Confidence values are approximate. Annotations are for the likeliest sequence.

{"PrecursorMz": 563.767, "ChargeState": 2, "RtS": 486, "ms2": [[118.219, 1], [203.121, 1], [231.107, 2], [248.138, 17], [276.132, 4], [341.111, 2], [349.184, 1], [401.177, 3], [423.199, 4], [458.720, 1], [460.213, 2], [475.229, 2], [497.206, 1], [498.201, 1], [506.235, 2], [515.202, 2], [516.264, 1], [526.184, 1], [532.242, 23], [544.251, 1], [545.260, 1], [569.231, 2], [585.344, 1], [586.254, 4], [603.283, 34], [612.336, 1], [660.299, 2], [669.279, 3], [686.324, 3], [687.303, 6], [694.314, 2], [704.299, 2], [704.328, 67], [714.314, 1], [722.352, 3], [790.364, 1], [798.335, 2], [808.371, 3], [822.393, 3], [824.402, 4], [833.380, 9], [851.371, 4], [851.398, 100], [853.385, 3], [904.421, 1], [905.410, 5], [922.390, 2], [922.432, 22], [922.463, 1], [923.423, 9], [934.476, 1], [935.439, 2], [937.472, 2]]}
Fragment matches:
- 248.138: a2
- 276.132: b2
- 401.177: y3-NH3
- 423.199: b3
- 475.229: y4
- 506.235: b4-H2O
- 532.242: y5
- 586.254: y6-NH3
- 603.283: y6
- 686.324: y7-H2O
- 687.303: y7-NH3
- 704.328: y7
- 833.380: y8-H2O
- 851.398: y8
- 904.421: y9-H2O
- 905.410: y9-NH3
- 922.432: y9
Possible identities: {"[+57.0215]-FAFTAGGQDR": "85%"}
PTMs: carbamidomethylation on the N-terminus
Formula: C49H71N15O16
Share of listed intensity explained: 81%
Bonds covered: 6 of 9
Organism: Mus musculus
Observed mass: 1125.519 Da
Order taken from the database: G7-R10

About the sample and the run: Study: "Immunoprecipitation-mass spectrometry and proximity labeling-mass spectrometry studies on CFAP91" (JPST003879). Origin (species): Mus musculus. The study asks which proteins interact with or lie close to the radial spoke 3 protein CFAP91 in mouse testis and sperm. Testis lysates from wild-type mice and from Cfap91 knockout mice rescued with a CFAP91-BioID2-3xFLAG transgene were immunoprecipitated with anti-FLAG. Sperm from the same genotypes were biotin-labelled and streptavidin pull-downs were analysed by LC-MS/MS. Sample conditions: method: nanoLC-MS/MS, timsTOF Pro. Protease for the digest: trypsin.